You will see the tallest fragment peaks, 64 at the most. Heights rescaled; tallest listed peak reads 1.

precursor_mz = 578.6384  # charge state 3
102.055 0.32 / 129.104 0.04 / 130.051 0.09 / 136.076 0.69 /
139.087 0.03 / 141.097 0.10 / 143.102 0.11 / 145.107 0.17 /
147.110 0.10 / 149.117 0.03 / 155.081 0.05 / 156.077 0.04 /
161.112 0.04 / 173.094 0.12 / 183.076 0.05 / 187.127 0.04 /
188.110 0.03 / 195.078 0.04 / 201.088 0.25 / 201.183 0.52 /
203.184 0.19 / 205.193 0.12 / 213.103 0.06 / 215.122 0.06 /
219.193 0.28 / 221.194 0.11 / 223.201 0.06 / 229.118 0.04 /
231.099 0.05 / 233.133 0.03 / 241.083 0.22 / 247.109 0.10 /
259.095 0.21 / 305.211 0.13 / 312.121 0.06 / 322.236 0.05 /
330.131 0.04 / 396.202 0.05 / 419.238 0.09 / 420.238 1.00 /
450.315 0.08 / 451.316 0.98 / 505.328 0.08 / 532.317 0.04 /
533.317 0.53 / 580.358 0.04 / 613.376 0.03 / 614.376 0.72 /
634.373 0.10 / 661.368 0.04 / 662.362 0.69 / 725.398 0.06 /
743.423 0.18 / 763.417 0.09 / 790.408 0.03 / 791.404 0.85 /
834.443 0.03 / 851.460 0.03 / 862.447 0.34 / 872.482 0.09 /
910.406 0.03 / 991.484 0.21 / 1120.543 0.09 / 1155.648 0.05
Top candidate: (+304.21)-DLEEAEEYK(+304.21)
Reliability: near certain
Elemental formula: C62[13C]14H120N16[15N]2O27; Calculated monoisotopic mass: 1732.8981 Da; Backbone bonds with an ion: 8 of 8
Fragment assignments:
102.055 0.32 <E immonium> / 129.104 0.04 <none> / 130.051 0.09 <none> / 136.076 0.69 <Y immonium> /
139.087 0.03 <none> / 141.097 0.10 <none> / 143.102 0.11 <none> / 145.107 0.17 <none> /
147.110 0.10 <none> / 149.117 0.03 <none> / 155.081 0.05 <none> / 156.077 0.04 <none> /
161.112 0.04 <none> / 173.094 0.12 <none> / 183.076 0.05 <EA-H2O internal> / 187.127 0.04 <none> /
188.110 0.03 <none> / 195.078 0.04 <none> / 201.088 0.25 <EA internal> / 201.183 0.52 <none> /
203.184 0.19 <none> / 205.193 0.12 <none> / 213.103 0.06 <none> / 215.122 0.06 <none> /
219.193 0.28 <none> / 221.194 0.11 <none> / 223.201 0.06 <none> / 229.118 0.04 <none> /
231.099 0.05 <none> / 233.133 0.03 <none> / 241.083 0.22 <none> / 247.109 0.10 <none> /
259.095 0.21 <none> / 305.211 0.13 <cleaved tag> / 312.121 0.06 <none> / 322.236 0.05 <none> /
330.131 0.04 <none> / 396.202 0.05 <none> / 419.238 0.09 <none> / 420.238 1.00 <b1> /
450.315 0.08 <none> / 451.316 0.98 <y1> / 505.328 0.08 <a2> / 532.317 0.04 <none> /
533.317 0.53 <b2> / 580.358 0.04 <none> / 613.376 0.03 <none> / 614.376 0.72 <y2> /
634.373 0.10 <a3> / 661.368 0.04 <none> / 662.362 0.69 <b3> / 725.398 0.06 <none> /
743.423 0.18 <y3> / 763.417 0.09 <none> / 790.408 0.03 <none> / 791.404 0.85 <b4> /
834.443 0.03 <a5> / 851.460 0.03 <none> / 862.447 0.34 <b5> / 872.482 0.09 <none> /
910.406 0.03 <none> / 991.484 0.21 <b6> / 1120.543 0.09 <b7> / 1155.648 0.05 <none>

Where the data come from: Sampled organism(s): Homo sapiens. The sample: strain: Calu-3; material: cells. Enzyme: trypsin. What were the spectra measured on? TripleTOF 5600.